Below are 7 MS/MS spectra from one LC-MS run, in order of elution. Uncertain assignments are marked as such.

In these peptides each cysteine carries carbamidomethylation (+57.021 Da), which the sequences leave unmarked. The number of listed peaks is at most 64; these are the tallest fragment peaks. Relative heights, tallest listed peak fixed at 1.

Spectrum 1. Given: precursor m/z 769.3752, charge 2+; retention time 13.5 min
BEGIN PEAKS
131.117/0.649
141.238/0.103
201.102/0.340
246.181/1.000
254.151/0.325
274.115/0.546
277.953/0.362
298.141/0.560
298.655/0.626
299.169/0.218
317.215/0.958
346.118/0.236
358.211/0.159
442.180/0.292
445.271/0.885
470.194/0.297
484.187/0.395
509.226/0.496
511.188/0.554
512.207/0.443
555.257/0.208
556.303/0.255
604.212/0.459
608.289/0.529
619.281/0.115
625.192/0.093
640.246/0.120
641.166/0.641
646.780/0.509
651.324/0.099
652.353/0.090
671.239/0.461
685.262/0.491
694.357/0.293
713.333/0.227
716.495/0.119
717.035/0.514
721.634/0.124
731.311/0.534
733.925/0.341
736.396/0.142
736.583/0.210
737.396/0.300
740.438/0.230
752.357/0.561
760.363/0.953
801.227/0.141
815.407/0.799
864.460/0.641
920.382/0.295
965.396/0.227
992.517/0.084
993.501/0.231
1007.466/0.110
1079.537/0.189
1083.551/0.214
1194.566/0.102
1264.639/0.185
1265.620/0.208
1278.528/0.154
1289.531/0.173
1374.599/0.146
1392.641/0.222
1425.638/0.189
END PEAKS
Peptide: ICANSQQYQQAVK
Posterior probability: 0.99
Modifications: only the fixed ones
Bond coverage: 9 of 12
Residues whose order the peaks leave open: I1-C2, A3-N4, V12-K13
Peaks accounted for: 246.181 -> y2 | 317.215 -> y3 | 760.363 -> precursor-18^2 | 445.271 -> y4 | 864.460 -> y7 | 442.180 -> b4-17 | 556.303 -> y5-17 | 346.118 -> CAN internal | 965.396 -> b8 | 299.169 -> QAV internal | 1079.537 -> y9 | 1264.639 -> y11 | 1374.599 -> b12-17 | 736.396 -> y6 | 992.517 -> y8

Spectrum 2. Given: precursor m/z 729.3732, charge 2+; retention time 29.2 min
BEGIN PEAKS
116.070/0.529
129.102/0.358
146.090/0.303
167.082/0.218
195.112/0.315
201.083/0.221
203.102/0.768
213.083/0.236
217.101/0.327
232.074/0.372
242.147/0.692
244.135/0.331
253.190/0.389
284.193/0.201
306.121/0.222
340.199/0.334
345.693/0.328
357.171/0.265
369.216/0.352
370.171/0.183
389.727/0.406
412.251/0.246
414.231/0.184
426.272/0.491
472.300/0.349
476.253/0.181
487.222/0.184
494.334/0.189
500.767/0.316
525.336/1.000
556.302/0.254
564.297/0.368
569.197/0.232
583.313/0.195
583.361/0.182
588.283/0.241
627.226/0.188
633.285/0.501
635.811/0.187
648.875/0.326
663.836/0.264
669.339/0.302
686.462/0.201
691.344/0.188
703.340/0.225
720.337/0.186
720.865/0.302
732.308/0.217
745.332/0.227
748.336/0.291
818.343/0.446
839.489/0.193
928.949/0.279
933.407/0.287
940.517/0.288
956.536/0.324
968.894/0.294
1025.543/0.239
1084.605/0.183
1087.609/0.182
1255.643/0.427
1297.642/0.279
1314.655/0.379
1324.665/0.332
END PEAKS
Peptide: LQALVNSLCAGQSP
Posterior probability: 0.90
Modifications: only the fixed ones
Bond coverage: 6 of 13
Residues whose order the peaks leave open: L1-Q2, A3-L4, N6-L8, C9-Q12
Peaks accounted for: 525.336 -> b5 | 203.102 -> y2 | 242.147 -> b2 | 116.070 -> y1 | 426.272 -> b4 | 1255.643 -> b12 | 1324.665 -> b13-18 | 720.865 -> precursor-17^2 | 933.407 -> y9 | 412.251 -> QALV internal | 284.193 -> ALV internal | 839.489 -> b8 | 414.231 -> LVNS internal | 370.171 -> y4-18

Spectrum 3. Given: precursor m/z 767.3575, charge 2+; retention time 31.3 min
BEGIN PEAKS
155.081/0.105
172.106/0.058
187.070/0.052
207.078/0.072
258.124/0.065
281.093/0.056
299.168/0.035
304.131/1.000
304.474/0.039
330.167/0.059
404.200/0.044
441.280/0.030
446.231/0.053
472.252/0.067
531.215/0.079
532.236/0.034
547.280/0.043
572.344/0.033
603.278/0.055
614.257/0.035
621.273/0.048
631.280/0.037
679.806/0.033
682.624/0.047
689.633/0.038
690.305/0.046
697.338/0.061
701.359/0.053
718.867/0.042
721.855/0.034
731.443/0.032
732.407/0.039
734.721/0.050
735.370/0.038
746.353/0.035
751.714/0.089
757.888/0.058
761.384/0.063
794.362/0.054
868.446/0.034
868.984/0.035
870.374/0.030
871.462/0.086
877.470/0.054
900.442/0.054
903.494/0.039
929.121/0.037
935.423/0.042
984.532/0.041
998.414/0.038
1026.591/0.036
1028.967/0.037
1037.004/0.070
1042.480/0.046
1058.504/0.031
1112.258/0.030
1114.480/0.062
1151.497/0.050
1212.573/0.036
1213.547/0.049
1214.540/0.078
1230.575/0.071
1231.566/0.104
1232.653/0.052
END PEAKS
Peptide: GNLTNMETNGVVPGM
Posterior probability: 0.60
Peaks accounted for: 304.131 -> y3 | 1231.566 -> y12-18 | 207.078 -> y2 | 1230.575 -> b12 | 1114.480 -> b11-17 | 1213.547 -> b12-17 | 631.280 -> b6 | 1212.573 -> b12-18 | 614.257 -> b6-17

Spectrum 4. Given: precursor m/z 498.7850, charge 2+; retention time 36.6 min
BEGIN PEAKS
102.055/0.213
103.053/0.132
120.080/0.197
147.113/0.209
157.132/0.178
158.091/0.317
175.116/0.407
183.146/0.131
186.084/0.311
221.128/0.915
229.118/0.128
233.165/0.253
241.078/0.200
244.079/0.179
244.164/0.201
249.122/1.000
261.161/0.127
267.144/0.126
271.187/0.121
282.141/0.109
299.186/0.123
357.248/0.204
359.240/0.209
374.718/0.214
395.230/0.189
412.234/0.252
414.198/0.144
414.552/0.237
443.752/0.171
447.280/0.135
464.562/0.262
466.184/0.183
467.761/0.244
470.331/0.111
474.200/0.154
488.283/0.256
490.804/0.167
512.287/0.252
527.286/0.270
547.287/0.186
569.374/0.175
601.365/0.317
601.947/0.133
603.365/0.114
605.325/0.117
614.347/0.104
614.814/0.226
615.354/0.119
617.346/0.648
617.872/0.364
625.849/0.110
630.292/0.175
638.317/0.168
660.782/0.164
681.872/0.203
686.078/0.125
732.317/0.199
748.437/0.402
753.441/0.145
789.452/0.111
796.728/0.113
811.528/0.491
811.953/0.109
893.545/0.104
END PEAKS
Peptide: TFFLEALR
Posterior probability: 0.90
Modifications: none
Bond coverage: 5 of 7
Residues whose order the peaks leave open: T1-F2, A6-L7
Peaks accounted for: 249.122 -> b2 | 221.128 -> a2 | 175.116 -> y1 | 748.437 -> y6 | 158.091 -> y1-17 | 601.365 -> y5 | 488.283 -> y4 | 374.718 -> y6^2 | 102.055 -> immonium E | 359.240 -> y3 | 120.080 -> immonium F | 638.317 -> b5

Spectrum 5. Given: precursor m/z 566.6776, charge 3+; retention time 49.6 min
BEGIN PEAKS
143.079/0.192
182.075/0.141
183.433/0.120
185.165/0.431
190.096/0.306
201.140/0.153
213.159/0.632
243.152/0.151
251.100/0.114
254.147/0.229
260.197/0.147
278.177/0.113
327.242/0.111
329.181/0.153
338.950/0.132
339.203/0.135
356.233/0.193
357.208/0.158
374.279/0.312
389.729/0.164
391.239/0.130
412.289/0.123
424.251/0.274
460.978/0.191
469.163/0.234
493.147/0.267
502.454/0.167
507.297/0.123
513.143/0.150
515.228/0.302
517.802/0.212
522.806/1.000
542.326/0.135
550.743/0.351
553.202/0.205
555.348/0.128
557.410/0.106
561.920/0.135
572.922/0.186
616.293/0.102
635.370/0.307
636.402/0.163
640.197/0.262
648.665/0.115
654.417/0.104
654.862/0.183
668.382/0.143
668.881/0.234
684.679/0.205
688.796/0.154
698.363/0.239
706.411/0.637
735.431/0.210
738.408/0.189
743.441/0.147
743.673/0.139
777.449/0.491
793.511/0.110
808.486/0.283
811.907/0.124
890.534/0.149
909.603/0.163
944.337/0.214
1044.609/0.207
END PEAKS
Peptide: VLIGALSPGLAADFLLK
Posterior probability: 0.90
Modifications: none
Bond coverage: 7 of 16
Residues whose order the peaks leave open: V1-L2, I3-S7, P8-G9, D13-L15, L16-K17
Peaks accounted for: 522.806 -> y10^2 | 706.411 -> y6 | 213.159 -> b2 | 777.449 -> y7 | 185.165 -> a2 | 635.370 -> y5 | 808.486 -> b9 | 1044.609 -> y10 | 636.402 -> b7-18 | 329.181 -> GALS internal | 890.534 -> y8 | 260.197 -> y2 | 743.441 -> y15^2 | 339.203 -> PGLA internal | 654.417 -> b7

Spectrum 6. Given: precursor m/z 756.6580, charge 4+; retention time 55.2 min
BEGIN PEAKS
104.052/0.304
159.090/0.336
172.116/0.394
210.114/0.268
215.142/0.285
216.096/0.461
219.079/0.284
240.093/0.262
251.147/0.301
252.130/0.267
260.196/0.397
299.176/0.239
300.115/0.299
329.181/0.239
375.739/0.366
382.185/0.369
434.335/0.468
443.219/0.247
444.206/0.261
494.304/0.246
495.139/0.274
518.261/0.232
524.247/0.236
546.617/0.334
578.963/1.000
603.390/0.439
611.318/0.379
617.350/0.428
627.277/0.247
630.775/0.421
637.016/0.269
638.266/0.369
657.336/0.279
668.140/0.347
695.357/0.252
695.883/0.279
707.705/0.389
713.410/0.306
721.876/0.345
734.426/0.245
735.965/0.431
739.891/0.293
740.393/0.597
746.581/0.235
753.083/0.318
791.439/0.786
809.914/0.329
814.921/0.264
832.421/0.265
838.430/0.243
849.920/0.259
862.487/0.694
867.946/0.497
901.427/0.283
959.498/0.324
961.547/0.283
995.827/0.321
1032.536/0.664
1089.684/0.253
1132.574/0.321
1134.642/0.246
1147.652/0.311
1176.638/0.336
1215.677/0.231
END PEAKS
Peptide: QEPFHVVTPLLESWALSQVAGMPVFLK
Posterior probability: 0.90
Modifications: none
Bond coverage: 11 of 26
Residues whose order the peaks leave open: Q1-P9, L10-E12, S13-W14, S17-Q18, P23-F25, L26-K27
Peaks accounted for: 791.439 -> y7 | 862.487 -> y8 | 867.946 -> b15^2 | 603.390 -> y5 | 260.196 -> y2 | 382.185 -> PFH internal | 1176.638 -> y11 | 159.090 -> immonium W | 959.498 -> b17-17^2 | 104.052 -> immonium M | 961.547 -> y9 | 695.883 -> b12^2 | 832.421 -> b14^2 | 1134.642 -> y21-18^2 | 734.426 -> y6 | 329.181 -> LSQ internal | 518.261 -> b9^2

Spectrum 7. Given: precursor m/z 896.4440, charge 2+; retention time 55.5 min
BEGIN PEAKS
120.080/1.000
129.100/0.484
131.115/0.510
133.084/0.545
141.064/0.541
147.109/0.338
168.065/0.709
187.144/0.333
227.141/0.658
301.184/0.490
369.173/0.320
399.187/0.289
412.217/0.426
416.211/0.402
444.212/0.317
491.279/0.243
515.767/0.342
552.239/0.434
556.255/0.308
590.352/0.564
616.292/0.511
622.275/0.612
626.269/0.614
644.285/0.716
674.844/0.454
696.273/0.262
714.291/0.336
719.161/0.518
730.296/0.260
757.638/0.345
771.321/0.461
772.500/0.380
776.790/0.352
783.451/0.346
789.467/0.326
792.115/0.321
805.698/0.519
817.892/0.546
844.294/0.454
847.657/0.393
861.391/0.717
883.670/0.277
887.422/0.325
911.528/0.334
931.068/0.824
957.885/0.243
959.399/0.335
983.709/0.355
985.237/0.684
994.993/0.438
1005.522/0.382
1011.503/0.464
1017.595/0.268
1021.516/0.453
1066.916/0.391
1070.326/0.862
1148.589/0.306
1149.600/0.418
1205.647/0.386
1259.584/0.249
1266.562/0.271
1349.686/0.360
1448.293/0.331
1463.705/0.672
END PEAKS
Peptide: GTGLDEAMEWLVETLK
Posterior probability: 0.60
Peaks accounted for: 644.285 -> b7 | 1463.705 -> y12 | 626.269 -> b7-18 | 141.064 -> b2-18 | 616.292 -> a7 | 674.844 -> y11^2 | 1149.600 -> y9+i | 416.211 -> a5 | 444.212 -> b5 | 1148.589 -> y9

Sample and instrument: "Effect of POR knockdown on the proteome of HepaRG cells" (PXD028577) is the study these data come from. organism=Homo sapiens. Experimental condition: strain: HepaRG; material: differentiated HepaRG cells; genotype: vector control. Digestion: trypsin. The spectra were recorded on 6550 iFunnel Q-TOF LC/MS.